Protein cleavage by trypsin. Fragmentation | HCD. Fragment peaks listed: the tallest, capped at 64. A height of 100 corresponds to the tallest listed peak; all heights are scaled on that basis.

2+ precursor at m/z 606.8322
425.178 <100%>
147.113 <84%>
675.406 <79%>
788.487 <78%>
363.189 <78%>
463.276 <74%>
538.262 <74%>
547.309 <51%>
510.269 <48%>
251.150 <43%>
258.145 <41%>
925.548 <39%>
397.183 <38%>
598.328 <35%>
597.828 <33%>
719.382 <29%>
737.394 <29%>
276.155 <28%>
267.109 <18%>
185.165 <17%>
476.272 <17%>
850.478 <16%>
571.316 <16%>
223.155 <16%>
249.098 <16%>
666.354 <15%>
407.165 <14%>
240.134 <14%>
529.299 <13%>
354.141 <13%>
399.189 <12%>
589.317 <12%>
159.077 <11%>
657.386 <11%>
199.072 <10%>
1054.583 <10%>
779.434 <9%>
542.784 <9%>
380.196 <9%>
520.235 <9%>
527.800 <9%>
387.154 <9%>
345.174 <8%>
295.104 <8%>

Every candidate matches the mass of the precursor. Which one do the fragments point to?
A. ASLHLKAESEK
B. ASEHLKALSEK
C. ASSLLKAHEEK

Pick B, ASEHLKALSEK. Matched b and y ion counts: 8 for A, 18 for B and 6 for C.

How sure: 0.99
Identified fragments: y1 at 147.11, b2 at 159.08, internal HL-CO at 223.16, internal EH-H2O at 249.10, internal HL at 251.15, y2-H2O at 258.15, internal EH at 267.11, y2 at 276.16, y3-H2O at 345.17, internal SEH at 354.14, y3 at 363.19, internal EHL at 380.20, a4 at 397.18, b4-H2O at 407.17, b4 at 425.18, y8²⁺ at 463.28, y4 at 476.27, a5 at 510.27, y9²⁺ at 527.80, y5-H2O at 529.30, b5 at 538.26, y5 at 547.31, y10²⁺ at 571.32, precursor-H2O²⁺ at 597.83, precursor-H2O²⁺ iso1 at 598.33, b6 at 666.35, y6 at 675.41, b7-H2O at 719.38, b7 at 737.39, y7 at 788.49, b8 at 850.48, y8 at 925.55, y9 at 1054.58